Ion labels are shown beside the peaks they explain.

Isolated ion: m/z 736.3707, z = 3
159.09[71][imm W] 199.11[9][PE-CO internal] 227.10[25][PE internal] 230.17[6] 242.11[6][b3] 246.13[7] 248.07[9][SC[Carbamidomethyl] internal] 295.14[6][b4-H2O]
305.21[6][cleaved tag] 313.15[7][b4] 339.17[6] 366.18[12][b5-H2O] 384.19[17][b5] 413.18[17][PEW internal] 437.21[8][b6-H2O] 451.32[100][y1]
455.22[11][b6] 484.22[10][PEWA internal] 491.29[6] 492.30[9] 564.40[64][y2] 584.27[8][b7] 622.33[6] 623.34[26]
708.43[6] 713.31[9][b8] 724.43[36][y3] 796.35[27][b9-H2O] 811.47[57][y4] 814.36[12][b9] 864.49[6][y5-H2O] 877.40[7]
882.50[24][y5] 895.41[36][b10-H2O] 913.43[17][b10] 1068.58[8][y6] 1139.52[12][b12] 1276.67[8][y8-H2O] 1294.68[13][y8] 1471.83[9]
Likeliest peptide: SGPAAAEETVPEWASC[Carbamidomethyl]LK[TMTpro]
Est. probability: 0.99
Explained intensity: 88%; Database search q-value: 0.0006; Protein: Synaptopodin (Synpo, Q9Z327); Location: 673-690; Neutral mass: 2206.090 Da; Stretches of unproven order: S1-P3, P11-E12

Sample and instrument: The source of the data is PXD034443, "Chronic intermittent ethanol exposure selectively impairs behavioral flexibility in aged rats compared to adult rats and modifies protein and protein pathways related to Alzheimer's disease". The sample was obtained from Rattus norvegicus. Sample conditions: material: hippocampus; time: young adult (8 weeks old at start); tmt mix: ethanol gavage and water gavage rats; fraction: 14. The proteins were cleaved with trypsin. Tandem mass spectra were obtained on Q Exactive HF.